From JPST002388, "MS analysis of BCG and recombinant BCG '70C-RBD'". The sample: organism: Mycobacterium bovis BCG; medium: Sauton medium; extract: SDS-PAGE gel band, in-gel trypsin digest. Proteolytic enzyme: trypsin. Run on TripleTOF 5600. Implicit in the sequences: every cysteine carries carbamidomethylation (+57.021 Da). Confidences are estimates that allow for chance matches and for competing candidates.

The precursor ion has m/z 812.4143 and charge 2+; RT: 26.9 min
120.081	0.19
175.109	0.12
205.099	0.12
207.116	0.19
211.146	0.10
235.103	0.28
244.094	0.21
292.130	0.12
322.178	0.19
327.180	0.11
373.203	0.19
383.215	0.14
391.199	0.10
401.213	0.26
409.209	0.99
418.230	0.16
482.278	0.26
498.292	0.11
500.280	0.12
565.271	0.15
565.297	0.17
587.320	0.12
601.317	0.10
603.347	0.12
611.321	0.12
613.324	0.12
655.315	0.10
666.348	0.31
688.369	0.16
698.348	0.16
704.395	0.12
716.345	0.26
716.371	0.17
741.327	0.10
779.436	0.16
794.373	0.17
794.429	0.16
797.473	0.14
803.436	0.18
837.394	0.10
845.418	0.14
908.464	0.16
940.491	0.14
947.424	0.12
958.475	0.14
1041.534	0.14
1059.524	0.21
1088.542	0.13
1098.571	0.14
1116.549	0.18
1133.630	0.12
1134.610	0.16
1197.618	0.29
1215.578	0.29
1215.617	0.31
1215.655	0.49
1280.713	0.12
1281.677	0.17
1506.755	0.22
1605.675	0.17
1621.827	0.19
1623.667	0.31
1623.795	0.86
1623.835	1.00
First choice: LWTVSEELTGVSFGV [99%]
Monoisotopic mass: 1622.8192 Da | Bonds covered: 12 of 14 | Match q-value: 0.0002 | Measured neutral mass: 1622.814 Da
Marked peaks: 120.081 is imm(F); 175.109 is y2; 205.099 is FG internal; 207.116 is SF-CO internal; 235.103 is SF internal; 292.130 is SFG internal; 322.178 is y3; 383.215 is b3-H2O; 391.199 is y4-H2O; 401.213 is b3; 409.209 is y4; 482.278 is b4-H2O; 500.280 is b4; 565.297 is y6; 587.320 is b5; 666.348 is y7; 688.369 is a6; 698.348 is b6-H2O; 716.371 is b6; 779.436 is y8; 803.436 is p-H2O++; 845.418 is b7; 908.464 is y9; 940.491 is b8-H2O; 958.475 is b8; 1041.534 is b9-H2O; 1059.524 is b9; 1098.571 is b10-H2O; 1116.549 is b10; 1197.618 is b11-H2O; 1215.617 is b11; 1506.755 is b14; 1623.835 is p